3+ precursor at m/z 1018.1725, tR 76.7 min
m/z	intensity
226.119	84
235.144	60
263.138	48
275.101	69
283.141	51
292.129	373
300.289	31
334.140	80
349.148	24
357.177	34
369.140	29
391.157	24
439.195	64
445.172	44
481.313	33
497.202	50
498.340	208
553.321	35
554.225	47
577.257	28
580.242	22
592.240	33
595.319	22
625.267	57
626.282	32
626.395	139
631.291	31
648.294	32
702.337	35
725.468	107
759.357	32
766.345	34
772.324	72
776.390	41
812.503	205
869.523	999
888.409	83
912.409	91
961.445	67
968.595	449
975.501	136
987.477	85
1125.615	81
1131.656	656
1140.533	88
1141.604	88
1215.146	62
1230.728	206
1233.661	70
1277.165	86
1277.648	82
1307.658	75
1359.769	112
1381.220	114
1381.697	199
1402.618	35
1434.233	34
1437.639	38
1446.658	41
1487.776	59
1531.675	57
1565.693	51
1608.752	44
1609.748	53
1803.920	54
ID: YQFDAFYGEKSTQQEVYVGSVQPILR, almost certain
Modified residues: none; Chemical formula: C140H206N34O43; Share of listed intensity explained: 68%; Cleavages seen: 16 of 25; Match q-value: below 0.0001; Protein match: Kinesin-like protein KIF22 (Kif22, Q3V300); Position in protein: 83-108; Observed mass: 3051.496 Da; Order not fixed by the main ion series: Y1-Q2, Y7-T12, P23-R26
Annotation: 498.340 y4, 626.395 y5, 725.468 y6, 812.503 y7, 869.523 y8, 968.595 y9, 1131.656 y10, 1230.728 y11, 1359.769 y12, 1307.658 y23 2+, 1381.220 y24 2+, 292.129 b2, 439.195 b3, 554.225 b4, 625.267 b5, 772.324 b6, 1437.639 b12, 1565.693 b13, 961.445 b16 2+, 481.313 y4-NH3, 275.101 b2-NH3, 226.119 int. QP, 235.144 int. VY-CO, 263.138 int. VY, 334.140 int. FDA, 357.177 int. QEV, 497.202 int. DAFY

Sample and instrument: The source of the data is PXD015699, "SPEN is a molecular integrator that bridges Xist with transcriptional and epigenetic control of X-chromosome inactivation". Species: Mus musculus. Conditions of this sample: material: nuclear extract; extract: GFP-trap immunoprecipitate. Enzymatic digestion was performed using trypsin. Which instrument and fragmentation? Q Exactive HF-X and HCD.